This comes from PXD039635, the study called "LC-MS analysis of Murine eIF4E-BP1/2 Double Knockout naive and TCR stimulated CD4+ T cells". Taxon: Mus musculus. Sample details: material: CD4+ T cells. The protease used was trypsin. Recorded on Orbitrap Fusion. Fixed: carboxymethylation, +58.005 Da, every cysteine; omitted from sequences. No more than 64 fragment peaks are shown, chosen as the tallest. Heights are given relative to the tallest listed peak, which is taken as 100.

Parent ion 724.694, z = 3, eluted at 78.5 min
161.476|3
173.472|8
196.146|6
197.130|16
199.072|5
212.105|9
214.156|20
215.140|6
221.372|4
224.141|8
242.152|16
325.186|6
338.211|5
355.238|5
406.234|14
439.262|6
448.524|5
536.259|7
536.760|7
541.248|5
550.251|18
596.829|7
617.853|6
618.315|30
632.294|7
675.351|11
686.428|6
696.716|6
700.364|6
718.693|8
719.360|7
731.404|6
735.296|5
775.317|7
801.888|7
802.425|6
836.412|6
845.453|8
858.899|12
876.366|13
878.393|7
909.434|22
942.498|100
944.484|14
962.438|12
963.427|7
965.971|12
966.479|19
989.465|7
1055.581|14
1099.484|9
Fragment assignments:
mz,ion
406.234,y4
618.315,y6 +PD
731.404,y7 +L
845.453,y8 +N
942.498,y9 +P
1055.581,y10 +L
596.829,y11++ +H
858.899,y15++
909.434,y16++ +T
965.971,y17++ +L
242.152,b2 +QL
355.238,b3 +L
224.141,b2-H2O
338.211,b3-NH3
439.262,b4-NH3
700.364,b6-H2O
962.438,b8-H2O
963.427,b8-NH3
1099.484,b9-H2O
550.251,b9-H2O++
214.156,a2
718.693,prec-H2O+++
197.130,int. LT-H2O
212.105,int. PN
215.140,int. LT
966.479,y17++ M+1
Possible sequences: {"QLLTDFCTHLPNLPDSTAK": "99%"}
PTMs: only the fixed ones; Formula: C95H150N24O32S; Explained intensity: 70%; Bonds covered: 10 of 18; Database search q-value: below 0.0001; Protein: COP9 signalosome complex subunit 4 (Cops4, O88544); Position in protein: 64-82; Stretches of unproven order: Q1-L2, D5-T8, P14-D15, S16-K19